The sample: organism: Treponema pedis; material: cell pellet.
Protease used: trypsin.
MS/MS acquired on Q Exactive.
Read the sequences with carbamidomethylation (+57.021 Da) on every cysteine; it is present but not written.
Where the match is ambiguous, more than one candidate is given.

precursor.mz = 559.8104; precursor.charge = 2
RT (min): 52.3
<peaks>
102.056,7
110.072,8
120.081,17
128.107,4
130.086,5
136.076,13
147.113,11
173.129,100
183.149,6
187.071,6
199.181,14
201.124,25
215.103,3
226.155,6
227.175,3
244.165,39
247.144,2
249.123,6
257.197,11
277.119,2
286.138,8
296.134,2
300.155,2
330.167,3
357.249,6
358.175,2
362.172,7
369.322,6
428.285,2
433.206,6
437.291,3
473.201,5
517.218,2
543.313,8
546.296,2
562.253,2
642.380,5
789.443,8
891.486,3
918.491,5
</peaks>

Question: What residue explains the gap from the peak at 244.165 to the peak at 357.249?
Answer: Taking the difference yields 113.084, in agreement with leucine or isoleucine (L/I), residue mass 113.084.

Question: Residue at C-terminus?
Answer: Lysine, written K.

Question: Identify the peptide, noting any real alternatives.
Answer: SLEFVDALPK (99%)

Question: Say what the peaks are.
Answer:
- E immonium, 102.056
- F immonium, 120.081
- y1-NH3, 130.086
- y1, 147.113
- a2, 173.129
- int DA, 187.071
- b2, 201.124
- int VD, 215.103
- y2-H2O, 226.155
- y2, 244.165
- int FV, 247.144
- int EF-CO, 249.123
- int EF, 277.119
- int VDA, 286.138
- int DAL, 300.155
- b3, 330.167
- y3, 357.249
- int FVD, 362.172
- y4, 428.285
- int FVDA, 433.206
- y5, 543.313
- y6, 642.380
- y7, 789.443
- y8, 918.491

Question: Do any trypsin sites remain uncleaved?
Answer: None present.

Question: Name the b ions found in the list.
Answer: b2 and b3.